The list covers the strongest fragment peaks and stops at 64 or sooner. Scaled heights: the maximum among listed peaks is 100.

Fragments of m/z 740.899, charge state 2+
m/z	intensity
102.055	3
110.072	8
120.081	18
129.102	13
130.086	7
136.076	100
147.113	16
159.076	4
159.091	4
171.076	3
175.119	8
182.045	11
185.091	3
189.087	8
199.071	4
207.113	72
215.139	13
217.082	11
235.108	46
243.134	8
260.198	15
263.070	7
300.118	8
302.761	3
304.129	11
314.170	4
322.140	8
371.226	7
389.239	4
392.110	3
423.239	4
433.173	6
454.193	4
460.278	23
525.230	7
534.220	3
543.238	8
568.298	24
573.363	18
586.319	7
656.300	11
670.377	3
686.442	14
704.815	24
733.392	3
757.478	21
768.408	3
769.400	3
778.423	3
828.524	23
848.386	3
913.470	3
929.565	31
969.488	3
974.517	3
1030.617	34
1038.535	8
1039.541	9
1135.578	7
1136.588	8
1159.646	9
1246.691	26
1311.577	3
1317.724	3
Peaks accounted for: 147.113 [y1 +K]; 260.198 [y2 +L]; 389.239 [y3 +E]; 460.278 [y4 +A]; 573.363 [y5 +I]; 686.442 [y6 +L]; 757.478 [y7 +A]; 828.524 [y8 +A]; 929.565 [y9 +T]; 1030.617 [y10 +T]; 1159.646 [y11 +E]; 1246.691 [y12 +S]; 1317.724 [y13 +A]; 235.108 [b2 +YA]; 322.140 [b3 +S]; 129.102 [y1-H2O]; 130.086 [y1-NH3]; 371.226 [y3-H2O]; 304.129 [b3-H2O]; 433.173 [b4-H2O]; 534.220 [b5-H2O]; 207.113 [a2]; 159.076 [int AS]; 189.087 [int SE-CO]; 199.071 [int SE-H2O]; 215.139 [int EL-CO]; 217.082 [int SE]; 243.134 [int EL]; 314.170 [int IAE]; 102.055 [immonium E]; 136.076 [immonium Y]
Leading candidate: YASETTAALIAELK
Probability correct: 0.99
Mods: none; Elemental formula: C66H109N15O23; Calculated monoisotopic mass: 1479.7821 Da; Protein: Small ribosomal subunit protein mS29 (mRpS29, Q9W253); Organism: Drosophila melanogaster; Neutral mass: 1479.783 Da; Residues whose order the peaks leave open: none

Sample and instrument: The material is from Drosophila melanogaster. Experimental condition: material: flight muscle. Proteins were subjected to digestion with trypsin. Acquisition details: instrument Q Exactive HF, fragmentation HCD.